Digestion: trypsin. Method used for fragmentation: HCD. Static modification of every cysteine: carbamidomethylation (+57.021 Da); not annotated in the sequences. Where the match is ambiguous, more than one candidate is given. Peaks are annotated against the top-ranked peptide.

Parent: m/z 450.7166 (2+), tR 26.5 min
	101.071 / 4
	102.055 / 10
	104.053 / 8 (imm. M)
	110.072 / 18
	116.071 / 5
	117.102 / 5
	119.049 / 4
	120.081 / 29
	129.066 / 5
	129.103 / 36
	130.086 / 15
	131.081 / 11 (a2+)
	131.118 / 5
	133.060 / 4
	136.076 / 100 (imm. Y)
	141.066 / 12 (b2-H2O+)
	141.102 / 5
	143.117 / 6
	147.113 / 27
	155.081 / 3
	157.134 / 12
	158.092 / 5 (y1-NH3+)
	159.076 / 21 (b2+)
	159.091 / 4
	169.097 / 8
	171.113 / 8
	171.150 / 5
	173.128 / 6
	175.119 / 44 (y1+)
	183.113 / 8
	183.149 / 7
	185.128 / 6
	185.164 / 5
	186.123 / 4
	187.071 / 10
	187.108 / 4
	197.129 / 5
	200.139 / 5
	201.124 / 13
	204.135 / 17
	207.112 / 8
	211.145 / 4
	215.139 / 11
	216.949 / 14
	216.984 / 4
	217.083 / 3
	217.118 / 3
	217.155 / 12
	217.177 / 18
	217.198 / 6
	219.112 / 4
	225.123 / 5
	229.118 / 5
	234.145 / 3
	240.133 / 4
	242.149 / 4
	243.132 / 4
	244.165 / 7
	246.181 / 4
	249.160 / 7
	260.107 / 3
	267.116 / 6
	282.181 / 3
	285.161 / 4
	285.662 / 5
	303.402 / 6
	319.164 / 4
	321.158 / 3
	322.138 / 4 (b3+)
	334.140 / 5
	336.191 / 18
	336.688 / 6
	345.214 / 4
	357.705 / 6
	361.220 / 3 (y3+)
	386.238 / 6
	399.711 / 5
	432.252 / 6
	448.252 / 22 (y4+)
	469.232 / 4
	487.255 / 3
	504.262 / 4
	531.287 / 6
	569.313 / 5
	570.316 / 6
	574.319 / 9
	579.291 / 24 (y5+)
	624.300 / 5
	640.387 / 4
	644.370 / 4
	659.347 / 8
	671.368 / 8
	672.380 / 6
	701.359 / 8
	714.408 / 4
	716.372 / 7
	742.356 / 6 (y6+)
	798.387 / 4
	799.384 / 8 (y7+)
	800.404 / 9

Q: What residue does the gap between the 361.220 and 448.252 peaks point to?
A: The spacing comes out at 87.032. That corresponds to serine (S), residue mass 87.032.

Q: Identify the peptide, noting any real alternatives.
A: TGYMSSVR
Probability correct: 0.99
Alternative assignments: -